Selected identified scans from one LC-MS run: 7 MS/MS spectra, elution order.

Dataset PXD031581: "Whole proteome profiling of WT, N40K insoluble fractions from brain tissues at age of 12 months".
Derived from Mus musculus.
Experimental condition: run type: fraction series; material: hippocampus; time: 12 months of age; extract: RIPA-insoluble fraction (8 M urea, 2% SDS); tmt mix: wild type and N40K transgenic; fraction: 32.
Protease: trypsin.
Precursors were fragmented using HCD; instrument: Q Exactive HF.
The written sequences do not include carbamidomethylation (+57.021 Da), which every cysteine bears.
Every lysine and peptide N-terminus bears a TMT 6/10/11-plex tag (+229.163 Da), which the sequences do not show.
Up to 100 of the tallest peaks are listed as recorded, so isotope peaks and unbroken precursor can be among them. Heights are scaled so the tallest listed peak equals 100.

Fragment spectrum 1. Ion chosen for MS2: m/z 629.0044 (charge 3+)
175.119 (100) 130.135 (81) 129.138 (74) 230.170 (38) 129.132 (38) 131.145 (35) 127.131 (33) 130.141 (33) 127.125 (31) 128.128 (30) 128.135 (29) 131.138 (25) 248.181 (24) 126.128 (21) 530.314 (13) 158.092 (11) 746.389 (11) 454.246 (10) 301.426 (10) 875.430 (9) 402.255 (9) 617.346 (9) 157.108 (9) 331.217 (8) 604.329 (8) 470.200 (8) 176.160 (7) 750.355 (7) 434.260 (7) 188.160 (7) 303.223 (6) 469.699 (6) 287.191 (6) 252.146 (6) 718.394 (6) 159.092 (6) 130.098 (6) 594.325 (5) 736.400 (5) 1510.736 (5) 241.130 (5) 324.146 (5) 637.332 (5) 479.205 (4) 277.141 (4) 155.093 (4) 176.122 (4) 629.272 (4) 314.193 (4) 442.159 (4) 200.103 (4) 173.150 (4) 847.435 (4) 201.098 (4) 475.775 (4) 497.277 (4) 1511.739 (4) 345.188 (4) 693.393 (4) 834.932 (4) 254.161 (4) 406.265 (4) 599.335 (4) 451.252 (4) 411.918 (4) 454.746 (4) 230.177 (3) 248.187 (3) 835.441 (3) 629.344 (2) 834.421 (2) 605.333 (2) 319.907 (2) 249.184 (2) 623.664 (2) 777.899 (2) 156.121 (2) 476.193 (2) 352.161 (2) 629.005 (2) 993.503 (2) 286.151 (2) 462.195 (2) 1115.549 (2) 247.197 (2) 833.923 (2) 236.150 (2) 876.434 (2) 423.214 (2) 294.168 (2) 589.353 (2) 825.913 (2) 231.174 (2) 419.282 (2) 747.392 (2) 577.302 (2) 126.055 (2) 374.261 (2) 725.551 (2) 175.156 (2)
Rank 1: TAQSEETRVWHRR - 99%
Labelled peaks:
* 175.119 = y1
* 331.217 = b1
* 402.255 = b2
* 530.314 = b3
* 617.346 = b4
* 746.389 = b5
* 875.430 = b6
* 777.899 = b11 2+
* 157.108 = y1-H2O
* 158.092 = y1-NH3
* 314.193 = y2-NH3
* 451.252 = y3-NH3
* 637.332 = y4-NH3
* 736.400 = y5-NH3
* 497.277 = y7-NH3 2+
* 599.335 = b4-H2O
* 1115.549 = b8-NH3
* 847.435 = b12-NH3 2+
* 303.223 = a1
* 374.261 = a2
* 589.353 = a4
* 718.394 = a5
* 629.005 = precursor 3+
* 200.103 = internal-AQ
* 294.168 = internal-HR
* 324.146 = internal-WH
* 423.214 = internal-VWH
* 159.092 = immonium W
* 230.170 = cleaved tag
* 126.128 = tag reporter
* 127.125 = tag reporter
* 127.131 = tag reporter
* 128.128 = tag reporter
* 128.135 = tag reporter
* 129.132 = tag reporter
* 129.138 = tag reporter
* 130.135 = tag reporter
* 130.141 = tag reporter
* 131.138 = tag reporter
* 131.145 = tag reporter
* 176.122 = y1 iso1
* 231.174 = cleaved tag iso1
* 629.344 = precursor 3+ iso1
* 747.392 = b5 iso1
* 876.434 = b6 iso1

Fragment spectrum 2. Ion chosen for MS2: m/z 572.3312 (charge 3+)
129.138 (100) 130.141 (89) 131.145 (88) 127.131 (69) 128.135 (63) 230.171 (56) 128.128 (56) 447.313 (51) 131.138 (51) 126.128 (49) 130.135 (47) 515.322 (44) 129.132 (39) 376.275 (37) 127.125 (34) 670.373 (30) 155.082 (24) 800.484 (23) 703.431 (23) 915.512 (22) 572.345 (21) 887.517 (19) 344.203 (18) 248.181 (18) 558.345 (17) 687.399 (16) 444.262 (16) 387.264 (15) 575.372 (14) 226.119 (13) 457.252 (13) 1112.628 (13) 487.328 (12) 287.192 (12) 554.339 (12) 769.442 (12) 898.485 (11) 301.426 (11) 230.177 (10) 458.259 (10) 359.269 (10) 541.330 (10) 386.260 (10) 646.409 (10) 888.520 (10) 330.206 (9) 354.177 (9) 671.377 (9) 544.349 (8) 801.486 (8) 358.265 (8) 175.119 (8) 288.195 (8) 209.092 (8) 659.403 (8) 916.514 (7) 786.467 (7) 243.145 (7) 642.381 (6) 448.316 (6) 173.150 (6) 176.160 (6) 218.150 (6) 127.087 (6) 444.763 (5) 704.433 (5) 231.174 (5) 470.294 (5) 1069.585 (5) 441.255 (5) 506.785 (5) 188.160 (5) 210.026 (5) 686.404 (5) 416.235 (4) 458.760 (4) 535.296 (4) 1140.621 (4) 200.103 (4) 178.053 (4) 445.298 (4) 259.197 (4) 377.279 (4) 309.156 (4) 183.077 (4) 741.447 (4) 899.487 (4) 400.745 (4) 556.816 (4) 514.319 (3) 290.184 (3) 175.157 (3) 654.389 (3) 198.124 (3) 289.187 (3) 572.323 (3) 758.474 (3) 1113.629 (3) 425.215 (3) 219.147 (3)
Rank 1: TRAEVEPGAQAK - 90%
Labelled peaks:
* 376.275 = y1
* 447.313 = y2
* 575.372 = y3
* 646.409 = y4
* 703.431 = y5
* 800.484 = y6
* 400.745 = y6 2+
* 687.399 = b4
* 344.203 = b4 2+
* 786.467 = b5
* 915.512 = b6
* 506.785 = b7 2+
* 1069.585 = b8
* 535.296 = b8 2+
* 1140.621 = b9
* 358.265 = y1-H2O
* 558.345 = y3-NH3
* 686.404 = y5-NH3
* 470.294 = b2-NH3
* 541.330 = b3-NH3
* 769.442 = b5-NH3
* 898.485 = b6-NH3
* 659.403 = a4
* 758.474 = a5
* 887.517 = a6
* 1112.628 = a9
* 127.087 = internal-PG-CO
* 155.082 = internal-PG
* 200.103 = internal-AQ
* 226.119 = internal-PGA
* 354.177 = internal-PGAQ
* 425.215 = internal-PGAQA
* 230.171 = cleaved tag
* 126.128 = tag reporter
* 127.125 = tag reporter
* 127.131 = tag reporter
* 128.128 = tag reporter
* 128.135 = tag reporter
* 129.132 = tag reporter
* 129.138 = tag reporter
* 130.135 = tag reporter
* 130.141 = tag reporter
* 131.138 = tag reporter
* 131.145 = tag reporter
* 231.174 = cleaved tag iso1
* 377.279 = y1 iso1
* 448.316 = y2 iso1
* 704.433 = y5 iso1
* 801.486 = y6 iso1
* 888.520 = a6 iso1
* 899.487 = b6-NH3 iso1
* 916.514 = b6 iso1
* 1113.629 = a9 iso1

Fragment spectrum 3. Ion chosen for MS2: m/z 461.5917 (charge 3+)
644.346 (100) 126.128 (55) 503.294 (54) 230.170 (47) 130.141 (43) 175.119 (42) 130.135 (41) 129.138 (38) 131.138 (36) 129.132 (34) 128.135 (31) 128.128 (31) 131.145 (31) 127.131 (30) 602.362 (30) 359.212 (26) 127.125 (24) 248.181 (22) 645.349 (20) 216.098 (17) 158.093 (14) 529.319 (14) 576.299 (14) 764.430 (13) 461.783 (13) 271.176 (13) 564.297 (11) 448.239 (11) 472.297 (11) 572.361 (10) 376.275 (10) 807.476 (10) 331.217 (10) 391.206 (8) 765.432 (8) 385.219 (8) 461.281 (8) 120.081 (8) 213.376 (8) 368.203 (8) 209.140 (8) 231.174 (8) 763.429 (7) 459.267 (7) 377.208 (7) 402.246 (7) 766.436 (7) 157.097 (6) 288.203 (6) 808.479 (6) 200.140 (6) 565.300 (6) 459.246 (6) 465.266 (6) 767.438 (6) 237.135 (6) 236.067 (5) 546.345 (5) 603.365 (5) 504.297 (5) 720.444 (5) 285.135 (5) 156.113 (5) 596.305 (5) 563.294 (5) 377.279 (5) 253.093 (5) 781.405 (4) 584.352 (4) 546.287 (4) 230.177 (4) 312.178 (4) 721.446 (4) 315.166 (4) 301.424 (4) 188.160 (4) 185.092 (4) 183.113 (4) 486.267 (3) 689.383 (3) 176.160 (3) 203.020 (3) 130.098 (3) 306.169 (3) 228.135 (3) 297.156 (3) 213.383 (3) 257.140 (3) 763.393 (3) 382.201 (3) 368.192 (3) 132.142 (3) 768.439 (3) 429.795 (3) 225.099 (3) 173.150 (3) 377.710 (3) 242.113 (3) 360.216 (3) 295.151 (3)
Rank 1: ELGDHVTNLR - 99%
Labelled peaks:
* 175.119 = y1
* 288.203 = y2
* 402.246 = y3
* 503.294 = y4
* 602.362 = y5
* 359.212 = b1
* 472.297 = b2
* 529.319 = b3
* 644.346 = b4
* 781.405 = b5
* 391.206 = b5 2+
* 158.093 = y1-NH3
* 271.176 = y2-NH3
* 385.219 = y3-NH3
* 486.267 = y4-NH3
* 584.352 = y5-H2O
* 763.393 = b5-H2O
* 382.201 = b5-H2O 2+
* 331.217 = a1
* 200.140 = internal-NL-CO
* 209.140 = internal-HV-CO
* 216.098 = internal-TN
* 225.099 = internal-DH-CO
* 228.135 = internal-NL
* 237.135 = internal-HV
* 253.093 = internal-DH
* 297.156 = internal-VTN-H2O
* 315.166 = internal-VTN
* 230.170 = cleaved tag
* 126.128 = tag reporter
* 127.125 = tag reporter
* 127.131 = tag reporter
* 128.128 = tag reporter
* 128.135 = tag reporter
* 129.132 = tag reporter
* 129.138 = tag reporter
* 130.135 = tag reporter
* 130.141 = tag reporter
* 131.138 = tag reporter
* 131.145 = tag reporter
* 132.142 = tag reporter iso1
* 231.174 = cleaved tag iso1
* 360.216 = b1 iso1
* 504.297 = y4 iso1
* 603.365 = y5 iso1
* 645.349 = b4 iso1

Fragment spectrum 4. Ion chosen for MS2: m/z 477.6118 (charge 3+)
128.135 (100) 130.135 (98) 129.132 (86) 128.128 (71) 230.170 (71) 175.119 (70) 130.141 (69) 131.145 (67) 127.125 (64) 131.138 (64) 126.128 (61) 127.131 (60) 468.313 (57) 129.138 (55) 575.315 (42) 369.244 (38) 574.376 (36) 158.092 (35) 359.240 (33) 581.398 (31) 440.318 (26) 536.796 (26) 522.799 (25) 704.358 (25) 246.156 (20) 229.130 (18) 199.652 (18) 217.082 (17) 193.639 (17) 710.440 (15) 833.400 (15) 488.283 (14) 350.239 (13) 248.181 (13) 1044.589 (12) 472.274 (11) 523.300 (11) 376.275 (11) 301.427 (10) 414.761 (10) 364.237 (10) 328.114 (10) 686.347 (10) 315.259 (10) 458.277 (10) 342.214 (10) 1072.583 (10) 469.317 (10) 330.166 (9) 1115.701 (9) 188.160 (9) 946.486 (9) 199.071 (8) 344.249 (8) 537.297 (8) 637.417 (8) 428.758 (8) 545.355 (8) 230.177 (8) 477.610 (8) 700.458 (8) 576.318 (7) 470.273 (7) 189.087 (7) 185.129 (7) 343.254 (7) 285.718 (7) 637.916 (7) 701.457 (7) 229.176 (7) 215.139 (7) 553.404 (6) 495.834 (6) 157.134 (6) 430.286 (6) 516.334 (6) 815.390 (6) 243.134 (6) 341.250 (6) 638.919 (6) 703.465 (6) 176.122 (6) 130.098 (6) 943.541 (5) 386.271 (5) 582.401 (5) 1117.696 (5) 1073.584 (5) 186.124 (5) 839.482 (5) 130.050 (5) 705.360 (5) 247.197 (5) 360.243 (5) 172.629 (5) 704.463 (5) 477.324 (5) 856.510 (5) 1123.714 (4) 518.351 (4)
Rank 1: RVLEESELAR - 99%
Labelled peaks:
* 175.119 = y1
* 246.156 = y2
* 359.240 = y3
* 488.283 = y4
* 575.315 = y5
* 704.358 = y6
* 833.400 = y7
* 946.486 = y8
* 386.271 = b1
* 193.639 = b1 2+
* 364.237 = b4 2+
* 856.510 = b5
* 428.758 = b5 2+
* 943.541 = b6
* 472.274 = b6 2+
* 1072.583 = b7
* 536.796 = b7 2+
* 158.092 = y1-NH3
* 229.130 = y2-NH3
* 342.214 = y3-NH3
* 470.273 = y4-H2O
* 686.347 = y6-H2O
* 815.390 = y7-H2O
* 468.313 = b2-NH3
* 581.398 = b3-NH3
* 710.440 = b4-NH3
* 839.482 = b5-NH3
* 1044.589 = a7
* 477.610 = precursor 3+
* 157.134 = internal-LA-CO
* 185.129 = internal-LA
* 189.087 = internal-ES-CO
* 199.071 = internal-ES-H2O
* 215.139 = internal-LE-CO
* 217.082 = internal-ES
* 243.134 = internal-LE
* 330.166 = internal-SEL
* 230.170 = cleaved tag
* 126.128 = tag reporter
* 127.125 = tag reporter
* 127.131 = tag reporter
* 128.128 = tag reporter
* 128.135 = tag reporter
* 129.132 = tag reporter
* 129.138 = tag reporter
* 130.135 = tag reporter
* 130.141 = tag reporter
* 131.138 = tag reporter
* 131.145 = tag reporter
* 176.122 = y1 iso1
* 360.243 = y3 iso1
* 469.317 = b2-NH3 iso1
* 537.297 = b7 2+ iso1
* 576.318 = y5 iso1
* 582.401 = b3-NH3 iso1
* 705.360 = y6 iso1
* 1073.584 = b7 iso1

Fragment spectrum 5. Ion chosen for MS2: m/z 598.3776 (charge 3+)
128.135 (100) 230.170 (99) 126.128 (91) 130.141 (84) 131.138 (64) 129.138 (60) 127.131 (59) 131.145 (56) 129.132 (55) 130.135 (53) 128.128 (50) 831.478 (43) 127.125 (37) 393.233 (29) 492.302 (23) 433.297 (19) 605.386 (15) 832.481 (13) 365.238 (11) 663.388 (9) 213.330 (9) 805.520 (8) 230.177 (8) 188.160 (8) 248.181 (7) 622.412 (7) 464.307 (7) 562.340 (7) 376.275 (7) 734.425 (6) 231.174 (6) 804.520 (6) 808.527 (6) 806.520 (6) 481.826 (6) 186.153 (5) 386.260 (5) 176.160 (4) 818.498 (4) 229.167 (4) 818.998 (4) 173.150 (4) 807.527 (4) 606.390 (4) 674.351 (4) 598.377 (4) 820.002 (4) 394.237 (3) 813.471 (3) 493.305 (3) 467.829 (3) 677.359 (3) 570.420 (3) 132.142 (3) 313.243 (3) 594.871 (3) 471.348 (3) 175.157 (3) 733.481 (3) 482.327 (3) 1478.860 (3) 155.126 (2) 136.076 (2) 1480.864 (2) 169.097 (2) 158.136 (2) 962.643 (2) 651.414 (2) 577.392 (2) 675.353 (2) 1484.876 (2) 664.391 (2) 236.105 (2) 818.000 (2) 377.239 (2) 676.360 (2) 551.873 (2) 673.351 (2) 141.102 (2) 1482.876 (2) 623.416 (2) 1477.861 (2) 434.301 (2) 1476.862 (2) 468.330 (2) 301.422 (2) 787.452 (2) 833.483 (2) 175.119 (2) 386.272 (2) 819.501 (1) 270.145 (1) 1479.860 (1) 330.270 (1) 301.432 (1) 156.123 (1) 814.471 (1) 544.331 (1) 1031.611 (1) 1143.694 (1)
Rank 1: YVLKPATEGK - 99%
Labelled peaks:
* 376.275 = y1
* 433.297 = y2
* 562.340 = y3
* 663.388 = y4
* 734.425 = y5
* 831.478 = y6
* 594.871 = y7 2+
* 651.414 = y8 2+
* 393.233 = b1
* 492.302 = b2
* 605.386 = b3
* 962.643 = b4
* 481.826 = b4 2+
* 544.331 = y3-H2O
* 813.471 = y6-H2O
* 365.238 = a1
* 464.307 = a2
* 577.392 = a3
* 598.377 = precursor 3+
* 141.102 = internal-PA-CO
* 169.097 = internal-PA
* 270.145 = internal-PAT
* 471.348 = internal-LK
* 570.420 = internal-VLK
* 136.076 = immonium Y
* 230.170 = cleaved tag
* 126.128 = tag reporter
* 127.125 = tag reporter
* 127.131 = tag reporter
* 128.128 = tag reporter
* 128.135 = tag reporter
* 129.132 = tag reporter
* 129.138 = tag reporter
* 130.135 = tag reporter
* 130.141 = tag reporter
* 131.138 = tag reporter
* 131.145 = tag reporter
* 132.142 = tag reporter iso1
* 231.174 = cleaved tag iso1
* 394.237 = b1 iso1
* 434.301 = y2 iso1
* 482.327 = b4 2+ iso1
* 493.305 = b2 iso1
* 606.390 = b3 iso1
* 664.391 = y4 iso1
* 814.471 = y6-H2O iso1
* 832.481 = y6 iso1
* 833.483 = y6 iso2

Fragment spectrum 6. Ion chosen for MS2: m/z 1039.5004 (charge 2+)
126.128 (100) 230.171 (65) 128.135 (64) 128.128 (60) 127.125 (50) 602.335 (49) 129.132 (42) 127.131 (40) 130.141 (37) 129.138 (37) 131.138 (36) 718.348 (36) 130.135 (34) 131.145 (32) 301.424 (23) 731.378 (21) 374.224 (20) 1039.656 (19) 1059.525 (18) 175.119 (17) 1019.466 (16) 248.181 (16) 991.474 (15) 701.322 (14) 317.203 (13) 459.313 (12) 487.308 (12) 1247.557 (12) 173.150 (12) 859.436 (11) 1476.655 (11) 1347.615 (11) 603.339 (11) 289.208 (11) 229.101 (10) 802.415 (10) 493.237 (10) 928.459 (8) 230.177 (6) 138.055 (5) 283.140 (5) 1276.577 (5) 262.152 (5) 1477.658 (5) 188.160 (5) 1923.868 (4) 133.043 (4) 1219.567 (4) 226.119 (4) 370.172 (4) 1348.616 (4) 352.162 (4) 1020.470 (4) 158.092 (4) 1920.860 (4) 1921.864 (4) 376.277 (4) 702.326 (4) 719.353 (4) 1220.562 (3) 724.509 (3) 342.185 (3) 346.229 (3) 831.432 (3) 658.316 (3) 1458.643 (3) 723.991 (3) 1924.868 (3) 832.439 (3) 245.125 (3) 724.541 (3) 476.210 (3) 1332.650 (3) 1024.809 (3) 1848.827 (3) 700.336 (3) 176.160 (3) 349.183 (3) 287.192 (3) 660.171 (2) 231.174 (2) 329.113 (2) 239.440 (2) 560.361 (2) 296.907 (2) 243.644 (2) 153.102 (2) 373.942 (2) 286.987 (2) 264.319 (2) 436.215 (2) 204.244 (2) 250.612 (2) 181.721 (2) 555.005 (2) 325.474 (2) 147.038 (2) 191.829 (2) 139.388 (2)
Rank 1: SGLDEAGCPMLPQGSSSR - 99%
Labelled peaks:
* 175.119 = y1
* 262.152 = y2
* 349.183 = y3
* 436.215 = y4
* 493.237 = y5
* 718.348 = y7
* 831.432 = y8
* 1059.525 = y10
* 1219.567 = y11
* 1276.577 = y12
* 1347.615 = y13
* 1476.655 = y14
* 317.203 = b1
* 374.224 = b2
* 487.308 = b3
* 602.335 = b4
* 731.378 = b5
* 802.415 = b6
* 859.436 = b7
* 1019.466 = b8
* 1247.557 = b10
* 158.092 = y1-NH3
* 245.125 = y2-NH3
* 476.210 = y5-NH3
* 700.336 = y7-H2O
* 701.322 = y7-NH3
* 1458.643 = y14-H2O
* 289.208 = a1
* 346.229 = a2
* 459.313 = a3
* 991.474 = a8
* 226.119 = internal-PQ
* 229.101 = internal-PM
* 283.140 = internal-PQG
* 342.185 = internal-PML
* 370.172 = internal-PQGS
* 133.043 = immonium C(cam)
* 230.171 = cleaved tag
* 126.128 = tag reporter
* 127.125 = tag reporter
* 127.131 = tag reporter
* 128.128 = tag reporter
* 128.135 = tag reporter
* 129.132 = tag reporter
* 129.138 = tag reporter
* 130.135 = tag reporter
* 130.141 = tag reporter
* 131.138 = tag reporter
* 131.145 = tag reporter
* 231.174 = cleaved tag iso1
* 603.339 = b4 iso1
* 702.326 = y7-NH3 iso1
* 719.353 = y7 iso1
* 832.439 = y8 iso1
* 1020.470 = b8 iso1
* 1220.562 = y11 iso1
* 1348.616 = y13 iso1
* 1477.658 = y14 iso1

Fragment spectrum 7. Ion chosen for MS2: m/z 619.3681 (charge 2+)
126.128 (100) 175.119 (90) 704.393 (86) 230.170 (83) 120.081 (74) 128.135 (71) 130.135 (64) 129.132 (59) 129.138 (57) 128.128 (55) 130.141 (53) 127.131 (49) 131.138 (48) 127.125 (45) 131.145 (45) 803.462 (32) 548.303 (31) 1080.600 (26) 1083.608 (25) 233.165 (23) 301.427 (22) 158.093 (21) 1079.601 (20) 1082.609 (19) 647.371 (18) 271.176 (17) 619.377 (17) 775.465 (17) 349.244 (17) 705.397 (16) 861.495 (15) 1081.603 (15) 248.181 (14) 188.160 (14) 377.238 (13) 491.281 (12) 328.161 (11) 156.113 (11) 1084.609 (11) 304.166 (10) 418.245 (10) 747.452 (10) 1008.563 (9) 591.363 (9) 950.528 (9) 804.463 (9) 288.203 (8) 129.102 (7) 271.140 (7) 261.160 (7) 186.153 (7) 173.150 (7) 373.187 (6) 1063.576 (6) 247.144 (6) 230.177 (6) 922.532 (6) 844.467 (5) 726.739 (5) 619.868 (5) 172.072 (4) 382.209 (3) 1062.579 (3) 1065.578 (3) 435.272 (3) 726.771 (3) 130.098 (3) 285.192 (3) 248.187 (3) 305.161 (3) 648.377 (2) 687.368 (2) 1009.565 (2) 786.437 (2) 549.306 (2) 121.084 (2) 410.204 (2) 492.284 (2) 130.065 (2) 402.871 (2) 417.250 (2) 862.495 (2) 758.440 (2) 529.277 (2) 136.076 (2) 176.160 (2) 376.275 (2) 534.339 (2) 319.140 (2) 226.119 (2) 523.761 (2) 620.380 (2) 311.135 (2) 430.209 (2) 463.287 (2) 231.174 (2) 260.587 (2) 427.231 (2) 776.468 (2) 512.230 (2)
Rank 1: FNGVGVFIR - 99%
Labelled peaks:
* 175.119 = y1
* 288.203 = y2
* 435.272 = y3
* 534.339 = y4
* 591.363 = y5
* 747.452 = y7
* 861.495 = y8
* 377.238 = b1
* 491.281 = b2
* 548.303 = b3
* 647.371 = b4
* 704.393 = b5
* 803.462 = b6
* 950.528 = b7
* 158.093 = y1-NH3
* 271.176 = y2-NH3
* 418.245 = y3-NH3
* 844.467 = y8-NH3
* 687.368 = b5-NH3
* 786.437 = b6-NH3
* 349.244 = a1
* 463.287 = a2
* 619.377 = a4
* 775.465 = a6
* 922.532 = a7
* 172.072 = internal-NG
* 233.165 = internal-FI-CO
* 247.144 = internal-VF
* 261.160 = internal-FI
* 271.140 = internal-NGV
* 304.166 = internal-GVF
* 328.161 = internal-NGVG
* 417.250 = internal-GVFI
* 120.081 = immonium F
* 230.170 = cleaved tag
* 126.128 = tag reporter
* 127.125 = tag reporter
* 127.131 = tag reporter
* 128.128 = tag reporter
* 128.135 = tag reporter
* 129.132 = tag reporter
* 129.138 = tag reporter
* 130.135 = tag reporter
* 130.141 = tag reporter
* 131.138 = tag reporter
* 131.145 = tag reporter
* 121.084 = immonium F iso1
* 231.174 = cleaved tag iso1
* 492.284 = b2 iso1
* 549.306 = b3 iso1
* 620.380 = a4 iso1
* 648.377 = b4 iso1
* 705.397 = b5 iso1
* 776.468 = a6 iso1
* 804.463 = b6 iso1
* 862.495 = y8 iso1